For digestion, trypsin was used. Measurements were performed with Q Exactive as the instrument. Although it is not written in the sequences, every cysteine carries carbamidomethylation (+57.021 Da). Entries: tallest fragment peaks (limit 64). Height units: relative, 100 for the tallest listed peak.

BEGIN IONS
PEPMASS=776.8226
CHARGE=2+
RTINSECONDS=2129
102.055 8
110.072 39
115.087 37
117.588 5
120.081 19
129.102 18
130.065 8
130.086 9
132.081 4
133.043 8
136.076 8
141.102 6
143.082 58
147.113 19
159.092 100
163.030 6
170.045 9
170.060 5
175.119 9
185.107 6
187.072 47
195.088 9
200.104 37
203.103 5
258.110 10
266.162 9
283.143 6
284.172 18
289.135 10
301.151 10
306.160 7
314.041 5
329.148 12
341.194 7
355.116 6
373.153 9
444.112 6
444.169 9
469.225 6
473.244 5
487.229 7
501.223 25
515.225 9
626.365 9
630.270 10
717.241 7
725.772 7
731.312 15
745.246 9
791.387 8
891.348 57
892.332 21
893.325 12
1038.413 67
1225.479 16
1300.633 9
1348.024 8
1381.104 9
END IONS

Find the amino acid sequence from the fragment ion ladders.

The 2+ precursor at m/z 776.8226 corresponds to a neutral mass of 1551.631 Da.

y ions read from the C-terminal end; the starting point is water plus a proton (19.018):
y1 147.113: +128.095 = K
y2 284.172: +137.059 = H
y3 341.194: +57.022 = G
y4 501.223: +160.029 = C(+57.02)
y5 630.270: +129.047 = E
y6 731.312: +101.042 = T
y7 891.348: +160.036 = C(+57.02)
y8 1038.413: +147.065 = F
Interval from the last y ion to the full peptide (MH+): 514.22 = a gap, left open

In the b series, reading runs from the N-terminus and begins at a proton (1.007):
b2 143.082: +142.075 = maybe A + A
b3 200.104: +57.022 = G
b4 329.148: +129.044 = E
b5 515.225: +186.077 = W

Together the steps give <142.075>GEWFCTECGHK, with each open stretch written as its mass.

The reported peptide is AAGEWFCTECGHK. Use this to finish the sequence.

AA weighs 142.074, for the gap of 142.075.
Its calculated mass is 1551.623 Da, and the precursor gives 1551.631.

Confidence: 99%
Assignments: 147.113 y1 +K | 284.172 y2 +H | 341.194 y3 +G | 501.223 y4 +C | 630.270 y5 +E | 731.312 y6 +T | 891.348 y7 +C | 1038.413 y8 +F | 143.082 b2 +AA | 200.104 b3 +G | 329.148 b4 +E | 515.225 b5 +W | 129.102 y1-18 | 130.086 y1-17 | 266.162 y2-18 | 115.087 a2 | 301.151 a4 | 487.229 a5 | 187.072 GE internal | 195.088 GH internal | 258.110 AGE internal | 355.116 CGH internal | 373.153 GEW internal | 102.055 Imm-E | 110.072 Imm-H | 120.081 Imm-F | 133.043 Imm-C(cam) | 159.092 Imm-W